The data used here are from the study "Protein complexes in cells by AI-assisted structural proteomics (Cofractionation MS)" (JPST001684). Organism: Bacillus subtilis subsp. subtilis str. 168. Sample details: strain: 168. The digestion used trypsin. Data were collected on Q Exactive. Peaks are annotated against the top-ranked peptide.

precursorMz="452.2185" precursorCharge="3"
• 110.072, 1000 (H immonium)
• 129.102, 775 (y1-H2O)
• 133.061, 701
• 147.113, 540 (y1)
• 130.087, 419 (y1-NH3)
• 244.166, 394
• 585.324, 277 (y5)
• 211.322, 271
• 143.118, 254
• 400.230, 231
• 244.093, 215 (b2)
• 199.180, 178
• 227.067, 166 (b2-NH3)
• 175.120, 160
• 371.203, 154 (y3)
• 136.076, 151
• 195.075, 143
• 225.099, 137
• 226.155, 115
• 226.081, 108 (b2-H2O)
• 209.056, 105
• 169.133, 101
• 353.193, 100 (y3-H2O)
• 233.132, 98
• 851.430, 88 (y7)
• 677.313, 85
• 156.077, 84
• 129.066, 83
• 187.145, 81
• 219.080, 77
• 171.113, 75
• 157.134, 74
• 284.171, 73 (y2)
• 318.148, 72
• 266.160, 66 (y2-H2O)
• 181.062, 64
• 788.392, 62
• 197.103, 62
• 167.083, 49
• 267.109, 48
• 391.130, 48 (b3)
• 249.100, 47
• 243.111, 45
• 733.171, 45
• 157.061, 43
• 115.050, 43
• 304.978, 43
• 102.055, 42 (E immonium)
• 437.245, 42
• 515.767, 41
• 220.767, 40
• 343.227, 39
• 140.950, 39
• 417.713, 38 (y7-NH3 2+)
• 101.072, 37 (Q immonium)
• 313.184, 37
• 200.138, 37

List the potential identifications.
DQM(ox)IEHTISHK - 99%

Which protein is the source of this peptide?
DNA-directed RNA polymerase subunit omega (rpoZ, O35011), residues 35 to 45.

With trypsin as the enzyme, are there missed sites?
No, none.

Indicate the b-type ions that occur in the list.
b2 and b3.

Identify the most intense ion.
You are looking at H immonium at m/z 110.072, which corresponds to the immonium ion of histidine.